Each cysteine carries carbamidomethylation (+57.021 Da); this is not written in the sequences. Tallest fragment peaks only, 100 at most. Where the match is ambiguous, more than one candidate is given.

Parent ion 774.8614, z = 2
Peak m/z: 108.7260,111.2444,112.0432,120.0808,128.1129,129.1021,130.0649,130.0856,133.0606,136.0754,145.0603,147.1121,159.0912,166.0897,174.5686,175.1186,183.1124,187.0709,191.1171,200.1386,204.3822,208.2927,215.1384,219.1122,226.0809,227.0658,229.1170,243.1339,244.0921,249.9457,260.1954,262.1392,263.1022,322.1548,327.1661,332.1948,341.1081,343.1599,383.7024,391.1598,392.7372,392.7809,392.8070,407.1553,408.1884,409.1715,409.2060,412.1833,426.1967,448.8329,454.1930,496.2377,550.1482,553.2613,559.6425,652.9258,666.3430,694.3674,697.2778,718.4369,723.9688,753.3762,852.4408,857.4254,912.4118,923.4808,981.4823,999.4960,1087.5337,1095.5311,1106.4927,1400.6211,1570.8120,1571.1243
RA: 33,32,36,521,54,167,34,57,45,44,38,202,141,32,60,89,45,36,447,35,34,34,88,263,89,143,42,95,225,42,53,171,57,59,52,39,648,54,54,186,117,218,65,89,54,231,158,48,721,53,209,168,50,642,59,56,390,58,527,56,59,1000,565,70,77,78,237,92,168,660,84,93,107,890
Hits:
#1 (-17.03)-QDNINEVSIGSFDK (99%)
Modified residues: cyclisation to pyroglutamate on the N-terminus | Calculated mass: 1547.7104 Da | Intensity explained: 61% | Cleavages seen: 12 of 13 | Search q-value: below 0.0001 | Species: Schistosoma mansoni | Precursor neutral mass: 1547.708 Da | Order not shown by the fragments: Q1-D2
Peak assignments: 120.0808 [immonium F], 129.1021 [y_1-H2O], 130.0856 [y_1-NH3], 145.0603 [GS internal], 147.1121 [y_1], 226.0809 [NE-H2O internal], 227.0658 [b_2], 229.1170 [EV internal], 244.0921 [NE internal], 262.1392 [y_2], 263.1022 [FD internal], 341.1081 [b_3], 343.1599 [DNI internal], 407.1553 [GSFD internal], 409.2060 [y_3], 426.1967 [a_4], 454.1930 [b_4], 496.2377 [y_4], 553.2613 [y_5], 666.3430 [y_6], 697.2778 [b_6], 753.3762 [y_7], 852.4408 [y_8], 981.4823 [y_9], 1095.5311 [y_10]

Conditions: The material is from Schistosoma mansoni. The sample: material: esophageal fragment of adult worm; time: adult, 45 days after mouse infection. Proteins were proteolysed with trypsin. MS used: Q Exactive HF.